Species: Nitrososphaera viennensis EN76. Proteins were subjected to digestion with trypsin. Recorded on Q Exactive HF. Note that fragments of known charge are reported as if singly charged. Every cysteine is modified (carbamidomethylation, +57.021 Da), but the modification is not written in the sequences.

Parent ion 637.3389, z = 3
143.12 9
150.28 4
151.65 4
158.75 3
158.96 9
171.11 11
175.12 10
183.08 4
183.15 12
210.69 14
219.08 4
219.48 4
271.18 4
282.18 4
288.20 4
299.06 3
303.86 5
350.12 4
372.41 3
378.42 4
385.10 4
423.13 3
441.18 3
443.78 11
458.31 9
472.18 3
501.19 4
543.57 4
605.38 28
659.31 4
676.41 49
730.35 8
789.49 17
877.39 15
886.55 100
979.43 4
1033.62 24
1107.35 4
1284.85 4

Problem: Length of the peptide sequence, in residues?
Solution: Residues: 18.

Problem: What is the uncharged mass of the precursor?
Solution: The value is 1908.995 Da, the product of (m/z − 1.00728) and 3.

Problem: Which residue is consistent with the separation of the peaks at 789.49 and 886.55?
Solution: The difference is 97.06, which corresponds to proline (P), residue mass 97.05.

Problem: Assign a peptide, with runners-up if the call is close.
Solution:
1) VAQGVGM(ox)AM(ox)FPIAFGIIR (firm)

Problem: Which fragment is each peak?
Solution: 143.12 = a2 | 171.11 = b2 | 175.12 = y1 | 219.08 = internal M(ox)A | 271.18 = a3 | 282.18 = internal PIA | 288.20 = y2 | 443.78 = y8^2+ | 458.31 = y4 | 605.38 = y5 | 676.41 = y6 | 730.35 = b8 | 789.49 = y7 | 877.39 = b9 | 886.55 = y8 | 1033.62 = y9

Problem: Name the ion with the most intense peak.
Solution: The signal at m/z 886.55 is annotated y8: the last 8 residues (PIAFGIIR), charge 1+.

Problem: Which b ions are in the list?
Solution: b2, b8 and b9.

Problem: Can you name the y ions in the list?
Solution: y1, y2, y4, y5, y6, y7, y8 and y9.

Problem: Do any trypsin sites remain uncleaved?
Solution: No missed cleavages.